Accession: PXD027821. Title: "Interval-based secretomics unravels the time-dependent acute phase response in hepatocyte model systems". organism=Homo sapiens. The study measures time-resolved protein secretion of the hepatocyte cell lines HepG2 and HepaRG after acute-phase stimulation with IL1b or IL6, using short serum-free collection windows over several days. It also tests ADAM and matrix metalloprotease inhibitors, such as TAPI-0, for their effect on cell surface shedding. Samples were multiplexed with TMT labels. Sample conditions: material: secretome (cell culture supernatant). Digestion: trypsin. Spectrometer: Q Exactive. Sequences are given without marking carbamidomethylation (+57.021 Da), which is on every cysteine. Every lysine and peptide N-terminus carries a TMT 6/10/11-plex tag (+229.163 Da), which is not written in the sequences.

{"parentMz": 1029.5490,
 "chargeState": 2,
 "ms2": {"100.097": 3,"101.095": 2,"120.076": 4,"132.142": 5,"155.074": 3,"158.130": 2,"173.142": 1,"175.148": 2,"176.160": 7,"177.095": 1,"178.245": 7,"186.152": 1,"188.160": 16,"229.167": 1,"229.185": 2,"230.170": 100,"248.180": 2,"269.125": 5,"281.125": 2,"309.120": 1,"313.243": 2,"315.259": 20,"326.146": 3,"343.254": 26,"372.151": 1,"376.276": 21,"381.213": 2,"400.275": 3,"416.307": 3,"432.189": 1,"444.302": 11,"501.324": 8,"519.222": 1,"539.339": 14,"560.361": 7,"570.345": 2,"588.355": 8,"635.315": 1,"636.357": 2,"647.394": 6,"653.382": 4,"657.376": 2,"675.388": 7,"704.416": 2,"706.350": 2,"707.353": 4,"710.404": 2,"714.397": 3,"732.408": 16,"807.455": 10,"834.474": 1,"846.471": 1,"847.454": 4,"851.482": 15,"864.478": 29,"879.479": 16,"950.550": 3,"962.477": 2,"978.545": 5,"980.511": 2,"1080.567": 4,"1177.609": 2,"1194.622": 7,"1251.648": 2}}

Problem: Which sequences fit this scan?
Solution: {"LTGSSGFVTDGPGNYK": "almost certain, 99%"}

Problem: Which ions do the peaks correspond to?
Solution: y1+ at 376.276 | y2+ at 539.339 | y3+ at 653.382 | y4+ at 710.404 | y5+ at 807.455 | y6+ at 864.478 | b1+ at 343.254 | b2+ at 444.302 | b3+ at 501.324 | b4+ at 588.355 | b5+ at 675.388 | b6+ at 732.408 | b7+ at 879.479 | b8+ at 978.545 | b10+ at 1194.622 | b11+ at 1251.648 | y3-NH3+ at 636.357 | y6-NH3+ at 847.454 | y7-NH3+ at 962.477 | b4-H2O+ at 570.345 | b5-H2O+ at 657.376 | b6-H2O+ at 714.397 | a1+ at 315.259 | a2+ at 416.307 | a4+ at 560.361 | a5+ at 647.394 | a6+ at 704.416 | a7+ at 851.482 | a8+ at 950.550 | internal-PGN at 269.125 | internal-GPGN at 326.146 | internal-PGNY at 432.189 | tag ion at 230.170

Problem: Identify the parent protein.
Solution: Attractin (ATRN, O75882), residues 138 to 153.

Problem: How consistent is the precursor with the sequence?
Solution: That is an error of 0.0 ppm, since the calculated m/z is 1029.5490.